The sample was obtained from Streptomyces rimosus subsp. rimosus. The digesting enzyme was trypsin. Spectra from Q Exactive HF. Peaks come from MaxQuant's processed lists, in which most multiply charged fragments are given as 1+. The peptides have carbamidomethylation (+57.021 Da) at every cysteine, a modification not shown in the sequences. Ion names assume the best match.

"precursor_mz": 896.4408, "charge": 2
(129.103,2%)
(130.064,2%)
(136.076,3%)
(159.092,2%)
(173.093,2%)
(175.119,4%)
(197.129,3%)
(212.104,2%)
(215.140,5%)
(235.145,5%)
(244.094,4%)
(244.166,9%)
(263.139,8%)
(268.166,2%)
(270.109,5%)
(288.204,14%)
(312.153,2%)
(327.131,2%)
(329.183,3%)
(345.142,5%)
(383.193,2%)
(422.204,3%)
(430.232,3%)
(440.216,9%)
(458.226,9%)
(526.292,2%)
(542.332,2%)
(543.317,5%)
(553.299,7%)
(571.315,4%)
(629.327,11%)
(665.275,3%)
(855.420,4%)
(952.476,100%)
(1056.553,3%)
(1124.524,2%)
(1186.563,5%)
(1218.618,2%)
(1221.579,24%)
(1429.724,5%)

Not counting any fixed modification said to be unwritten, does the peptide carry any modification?
No.

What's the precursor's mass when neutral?
With 1.00728 as the proton mass, (m/z − 1.00728) × 2 = 1790.867 Da.

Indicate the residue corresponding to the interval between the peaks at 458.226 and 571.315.
The gap equals 113.089 and corresponds to leucine or isoleucine (L/I), which has a residue mass of 113.084.

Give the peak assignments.
| m/z | ion |
|---|---|
| 173.09 | internal TA |
| 175.12 | y1 |
| 197.13 | b2-H2O |
| 215.14 | b2 |
| 244.09 | internal AGD |
| 268.17 | b3-H2O |
| 270.11 | internal PGD |
| 288.20 | y2 |
| 345.14 | internal TAGD |
| 383.19 | internal GDLP |
| 430.23 | a5 |
| 440.22 | b5-H2O |
| 458.23 | b5 |
| 543.32 | a6 |
| 553.30 | b6-H2O |
| 571.32 | b6 |
| 629.33 | y5 |
| 665.28 | internal PPEPED |
| 855.42 | y7 |
| 952.48 | y8 |
| 1124.52 | y10 |
| 1221.58 | y11 |

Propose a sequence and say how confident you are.
LTAGDLPGDPPEPEDIR, probability 99%

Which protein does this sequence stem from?
Exopolyphosphatase (ppx, A0ABY3Z0M4), residues 164 to 180.